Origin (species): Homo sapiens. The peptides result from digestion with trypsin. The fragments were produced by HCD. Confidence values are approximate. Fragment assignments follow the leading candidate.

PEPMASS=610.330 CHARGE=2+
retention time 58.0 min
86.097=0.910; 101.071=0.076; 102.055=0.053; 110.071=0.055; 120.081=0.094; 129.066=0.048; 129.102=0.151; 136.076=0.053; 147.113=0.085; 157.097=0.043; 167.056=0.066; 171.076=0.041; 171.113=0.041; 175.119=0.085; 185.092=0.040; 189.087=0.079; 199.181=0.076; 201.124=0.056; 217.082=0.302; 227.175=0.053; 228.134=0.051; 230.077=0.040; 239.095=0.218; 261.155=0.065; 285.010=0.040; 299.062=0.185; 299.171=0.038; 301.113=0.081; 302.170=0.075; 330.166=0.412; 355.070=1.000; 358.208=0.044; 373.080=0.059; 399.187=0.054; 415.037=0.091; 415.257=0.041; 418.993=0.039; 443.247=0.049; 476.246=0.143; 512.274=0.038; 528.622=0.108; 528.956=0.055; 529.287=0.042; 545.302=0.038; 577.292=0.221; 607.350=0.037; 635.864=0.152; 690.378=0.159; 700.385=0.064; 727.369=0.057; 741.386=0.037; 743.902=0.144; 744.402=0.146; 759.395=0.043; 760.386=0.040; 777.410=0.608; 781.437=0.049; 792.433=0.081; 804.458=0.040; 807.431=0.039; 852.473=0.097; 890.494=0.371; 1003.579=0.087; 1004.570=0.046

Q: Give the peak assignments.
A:
* 147.113 = y1 +K
* 261.155 = y2 +N
* 476.246 = y4 +SQ
* 577.292 = y5 +T
* 690.378 = y6 +L
* 777.410 = y7 +S
* 890.494 = y8 +L
* 1003.579 = y9 +I
* 217.082 = b2 +TD
* 330.166 = b3 +I
* 443.247 = b4 +L
* 129.102 = y1-H2O
* 759.395 = y7-H2O
* 760.386 = y7-NH3
* 512.274 = b5-H2O
* 189.087 = a2
* 302.170 = a3
* 415.257 = a4
* 199.181 = internal IL-CO
* 201.124 = internal LS
* 227.175 = internal IL
* 86.097 = imm L/I
* 101.071 = imm Q

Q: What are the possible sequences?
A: {"TDILSLTSQNK": 0.99}

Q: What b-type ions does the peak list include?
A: b2, b3 and b4.

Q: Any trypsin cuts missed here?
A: No missed cleavages.